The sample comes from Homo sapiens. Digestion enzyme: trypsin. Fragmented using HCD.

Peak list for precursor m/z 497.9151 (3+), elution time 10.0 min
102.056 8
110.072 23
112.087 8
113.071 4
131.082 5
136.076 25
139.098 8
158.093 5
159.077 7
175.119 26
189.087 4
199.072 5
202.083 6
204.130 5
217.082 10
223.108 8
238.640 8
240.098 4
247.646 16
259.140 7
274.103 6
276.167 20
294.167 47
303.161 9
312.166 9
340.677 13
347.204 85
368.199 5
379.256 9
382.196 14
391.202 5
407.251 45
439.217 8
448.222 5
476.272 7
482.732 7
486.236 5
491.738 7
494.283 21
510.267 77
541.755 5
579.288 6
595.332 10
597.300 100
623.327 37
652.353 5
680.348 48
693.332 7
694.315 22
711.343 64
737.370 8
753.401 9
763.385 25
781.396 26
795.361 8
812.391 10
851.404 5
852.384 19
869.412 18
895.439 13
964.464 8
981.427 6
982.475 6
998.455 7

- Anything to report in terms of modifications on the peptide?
  No.

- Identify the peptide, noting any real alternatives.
  RHLSEGTNSYATR
Confidence in the match: high
Close rivals: none close

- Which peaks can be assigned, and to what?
  175.119 → y1
276.167 → y2
347.204 → y3
510.267 → y4
597.300 → y5
711.343 → y6
812.391 → y7
869.412 → y8
998.455 → y9
294.167 → b2
407.251 → b3
204.130 → b3(2+)
494.283 → b4
247.646 → b4(2+)
623.327 → b5
312.166 → b5(2+)
680.348 → b6
340.677 → b6(2+)
781.396 → b7
391.202 → b7(2+)
895.439 → b8
448.222 → b8(2+)
982.475 → b9
491.738 → b9(2+)
158.093 → y1-NH3
259.140 → y2-NH3
579.288 → y5-H2O
693.332 → y6-H2O
694.315 → y6-NH3
795.361 → y7-NH3
851.404 → y8-H2O
852.384 → y8-NH3
981.427 → y9-NH3
476.272 → b4-H2O
238.640 → b4-H2O(2+)
303.161 → b5-H2O(2+)
763.385 → b7-H2O
382.196 → b7-H2O(2+)
439.217 → b8-H2O(2+)
964.464 → b9-H2O
482.732 → b9-H2O(2+)
379.256 → a3
595.332 → a5
652.353 → a6
753.401 → a7
131.082 → GT-CO internal
159.077 → GT internal
189.087 → SE-CO internal
199.072 → SE-H2O internal
202.083 → NS internal
217.082 → SE internal
274.103 → SEG internal
102.056 → Imm-E
110.072 → Imm-H
112.087 → Imm-R-NH3
136.076 → Imm-Y

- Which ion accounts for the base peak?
  m/z 597.300 corresponds to y5, i.e. the last 5 residues (SYATR), charge 1+.

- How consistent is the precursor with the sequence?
  The calculated m/z equals 497.9148; accordingly, the error equals +0.6 ppm.

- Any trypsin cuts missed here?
  1 missed: after R1.

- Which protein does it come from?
  MORC family CW-type zinc finger protein 3 (MORC3, Q14149), residues 511 to 523.